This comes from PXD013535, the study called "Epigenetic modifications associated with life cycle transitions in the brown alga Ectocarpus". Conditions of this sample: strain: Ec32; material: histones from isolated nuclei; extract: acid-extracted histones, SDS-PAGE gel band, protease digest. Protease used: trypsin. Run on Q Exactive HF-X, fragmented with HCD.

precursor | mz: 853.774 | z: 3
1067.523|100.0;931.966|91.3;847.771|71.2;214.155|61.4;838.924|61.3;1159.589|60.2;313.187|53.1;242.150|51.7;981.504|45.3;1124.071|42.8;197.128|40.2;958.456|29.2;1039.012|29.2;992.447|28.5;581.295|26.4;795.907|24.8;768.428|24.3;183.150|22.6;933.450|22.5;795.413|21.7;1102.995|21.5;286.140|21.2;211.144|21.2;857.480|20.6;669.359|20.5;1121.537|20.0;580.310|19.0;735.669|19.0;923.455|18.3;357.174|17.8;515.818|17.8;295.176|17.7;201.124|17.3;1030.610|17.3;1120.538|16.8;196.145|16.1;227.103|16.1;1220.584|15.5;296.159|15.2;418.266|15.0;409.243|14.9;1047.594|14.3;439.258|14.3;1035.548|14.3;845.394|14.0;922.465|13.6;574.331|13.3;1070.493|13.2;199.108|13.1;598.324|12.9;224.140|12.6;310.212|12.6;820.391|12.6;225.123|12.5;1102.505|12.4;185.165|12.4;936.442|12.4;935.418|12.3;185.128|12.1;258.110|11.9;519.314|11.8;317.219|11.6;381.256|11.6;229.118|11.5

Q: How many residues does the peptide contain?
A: 24 residues long.

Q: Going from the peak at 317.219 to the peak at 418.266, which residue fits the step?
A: The step is 101.047; threonine (T) has residue mass 101.048 and matches it.

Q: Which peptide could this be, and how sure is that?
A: QLALGDVWSSGNEGDLREITTGLK
P(correct): 99%
Competing matches: none found

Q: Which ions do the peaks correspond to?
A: int LA at 185.13 | y(4)-NH3++ at 201.12 | a(2) at 214.16 | b(2)-H2O at 224.14 | b(2)-NH3 at 225.12 | int DL at 229.12 | b(2) at 242.15 | int LGD at 286.14 | b(3)-H2O at 295.18 | b(3)-NH3 at 296.16 | b(3) at 313.19 | y(3) at 317.22 | b(4)-NH3 at 409.24 | y(4) at 418.27 | y(9)++ at 515.82 | y(5) at 519.31 | b(6)-H2O at 580.31 | b(6)-NH3 at 581.30 | b(6) at 598.32 | y(15)++ at 795.41 | y(15)++ 13C at 795.91 | y(16)++ at 838.92 | prec-H2O+++ at 847.77 | y(17)-NH3++ at 923.46 | y(17)++ at 931.97 | y(18)++ at 981.50 | y(19)++ at 1039.01 | y(20)++ at 1067.52 | y(21)++ at 1124.07 | y(22)++ at 1159.59

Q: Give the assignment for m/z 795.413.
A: At m/z 795.413 the ion is y(15)++, which denotes the last 15 residues (SGNEGDLREITTGLK), charge 2+.

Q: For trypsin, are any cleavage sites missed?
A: n = 1; after R17.

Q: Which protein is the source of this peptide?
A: 50S ribosomal protein L22 (Esi_0201_0001, D8LI12), residues 28 to 51.

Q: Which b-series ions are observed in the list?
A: b2, b3 and b6.